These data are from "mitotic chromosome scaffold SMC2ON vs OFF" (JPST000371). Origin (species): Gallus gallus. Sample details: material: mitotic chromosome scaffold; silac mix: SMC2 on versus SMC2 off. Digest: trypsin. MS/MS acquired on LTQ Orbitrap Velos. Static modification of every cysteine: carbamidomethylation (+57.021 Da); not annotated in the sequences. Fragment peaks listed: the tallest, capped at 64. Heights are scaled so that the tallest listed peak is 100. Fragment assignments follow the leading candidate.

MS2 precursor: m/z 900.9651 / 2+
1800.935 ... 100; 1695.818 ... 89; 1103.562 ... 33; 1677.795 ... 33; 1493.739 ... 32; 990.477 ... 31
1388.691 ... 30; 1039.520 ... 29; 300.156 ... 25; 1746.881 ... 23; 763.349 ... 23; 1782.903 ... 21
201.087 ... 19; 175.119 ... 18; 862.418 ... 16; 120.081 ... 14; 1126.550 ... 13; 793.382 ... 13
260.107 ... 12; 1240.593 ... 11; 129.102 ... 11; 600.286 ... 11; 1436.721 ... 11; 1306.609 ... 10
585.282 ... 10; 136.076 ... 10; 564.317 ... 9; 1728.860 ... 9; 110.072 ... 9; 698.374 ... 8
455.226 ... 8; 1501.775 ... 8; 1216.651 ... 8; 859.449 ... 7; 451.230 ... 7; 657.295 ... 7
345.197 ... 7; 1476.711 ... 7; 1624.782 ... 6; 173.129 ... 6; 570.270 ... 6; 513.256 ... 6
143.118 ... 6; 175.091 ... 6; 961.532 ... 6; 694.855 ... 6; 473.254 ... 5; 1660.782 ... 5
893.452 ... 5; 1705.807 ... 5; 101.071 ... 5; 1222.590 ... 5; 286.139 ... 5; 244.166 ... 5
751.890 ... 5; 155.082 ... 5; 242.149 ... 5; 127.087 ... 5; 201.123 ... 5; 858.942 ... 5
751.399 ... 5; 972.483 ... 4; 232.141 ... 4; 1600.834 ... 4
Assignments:
| m/z | ion |
|---|---|
| 1800.94 | parent+ |
| 1103.56 | y10+ |
| 990.48 | y9+ |
| 1388.69 | y13+ |
| 300.16 | b3+ |
| 763.35 | y7+ |
| 201.09 | b2+ |
| 175.12 | y1+ |
| 862.42 | y8+ |
| 600.29 | y6+ |
| 585.28 | b6+ |
| 136.08 | Imm-Y |
| 110.07 | Imm-H |
| 698.37 | b7+ |
| 1501.78 | y14+ |
| 1216.65 | y11+ |
| 513.26 | y5+ |
| 694.86 | y13++ |
| 101.07 | Imm-Q |
| 286.14 | internal LGD |
| 751.40 | y14++ |
| 232.14 | y2+ |
| 1600.83 | y15+ |
Plausible peptides:
- AEVLGDIIQVYSGSHGR	0.99
Modified residues: none
Mass error: -0.5 ppm
Protein: Nucleolar RNA helicase 2 (LOC423693, A0A8V0ZTR5)
Precursor neutral mass: 1799.916 Da
Residues the ladder does not order: A1-E2, G5-D6, G13-H15